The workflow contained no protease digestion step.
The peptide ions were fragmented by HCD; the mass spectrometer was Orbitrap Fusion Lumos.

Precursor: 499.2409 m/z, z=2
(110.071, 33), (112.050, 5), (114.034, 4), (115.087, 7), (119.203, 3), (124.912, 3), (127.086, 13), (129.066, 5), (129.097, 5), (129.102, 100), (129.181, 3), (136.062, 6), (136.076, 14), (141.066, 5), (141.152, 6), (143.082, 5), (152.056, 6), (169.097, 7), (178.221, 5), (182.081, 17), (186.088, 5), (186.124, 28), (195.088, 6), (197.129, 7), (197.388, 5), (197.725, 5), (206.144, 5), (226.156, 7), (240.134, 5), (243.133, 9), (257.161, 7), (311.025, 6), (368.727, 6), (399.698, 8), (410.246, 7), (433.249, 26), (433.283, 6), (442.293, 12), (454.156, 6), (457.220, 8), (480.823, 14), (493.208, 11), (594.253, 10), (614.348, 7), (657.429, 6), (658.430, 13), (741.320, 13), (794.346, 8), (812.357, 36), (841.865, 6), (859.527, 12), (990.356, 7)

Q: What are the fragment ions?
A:
  182.081 y1 +Y
  493.208 y4 +HSS
  594.253 y5 +T
  741.320 y6 +F
  812.357 y7 +A
  186.124 b2 +GK
  257.161 b3 +A
  794.346 y7-H2O
  169.097 b2-NH3
  240.134 b3-NH3
  399.698 b8-H2O^2
  457.220 internal-AFTH
  110.071 immonium H
  136.076 immonium Y

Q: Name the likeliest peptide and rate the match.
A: GKAFTHSSY
ID confidence: confident, 99%

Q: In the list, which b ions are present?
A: b2 and b3.

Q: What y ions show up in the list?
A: y1, y4, y5, y6 and y7.